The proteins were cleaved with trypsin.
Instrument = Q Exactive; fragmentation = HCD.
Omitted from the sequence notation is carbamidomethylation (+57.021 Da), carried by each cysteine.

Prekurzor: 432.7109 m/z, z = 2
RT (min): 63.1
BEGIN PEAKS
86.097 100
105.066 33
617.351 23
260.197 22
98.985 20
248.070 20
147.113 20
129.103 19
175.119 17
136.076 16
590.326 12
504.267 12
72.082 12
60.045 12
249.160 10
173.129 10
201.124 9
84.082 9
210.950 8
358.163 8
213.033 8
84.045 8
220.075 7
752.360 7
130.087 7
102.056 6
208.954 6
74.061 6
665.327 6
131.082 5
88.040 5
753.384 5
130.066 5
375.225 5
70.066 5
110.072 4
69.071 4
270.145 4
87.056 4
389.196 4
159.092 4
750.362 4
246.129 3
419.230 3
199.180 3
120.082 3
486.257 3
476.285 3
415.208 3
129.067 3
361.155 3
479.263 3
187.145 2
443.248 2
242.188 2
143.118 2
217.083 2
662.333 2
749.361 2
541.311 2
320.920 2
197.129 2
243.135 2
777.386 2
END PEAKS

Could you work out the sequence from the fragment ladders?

The precursor at m/z 432.7109 with charge 2+ has a neutral mass of 863.407 Da.

y-ion ladder, read starting at the C-terminus, from H2O plus a proton (19.018):
y1 147.113: +128.095 = K
y2 260.197: +113.084 = L/I
y3 375.225: +115.028 = D
y4 504.267: +129.042 = E
y5 617.351: +113.084 = L/I
y6 777.386: +160.035 = C(+57.02)
The gap from the last y ion to the whole peptide (MH+) is 87.03, which corresponds to S

The b ions, taken from the N-terminus, build up from a proton (1.007):
b2 248.070: +247.063 = a gap that may be C(+57.02) + S (this step gives no order)
b3 361.155: +113.085 = L/I

Calculated mass 863.406 Da; matched peptide SCIEDLK. Note that the steps do not separate L from I.

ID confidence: high, 99%
Explained peaks: y1 = 147.113; y2 = 260.197; y3 = 375.225; y4 = 504.267; y5 = 617.351; y6 = 777.386; y6^2 = 389.196; b2 = 248.070; b3 = 361.155; y1-H2O = 129.103; y1-NH3 = 130.087; y2-H2O = 242.188; y4-H2O = 486.257; a1 = 60.045; a2 = 220.075; int(IE) = 243.135; int(IED) = 358.163; imm. E-H2O = 84.045; imm. K-NH3 = 84.082; imm. L/I = 86.097; imm. D = 88.040; imm. E = 102.056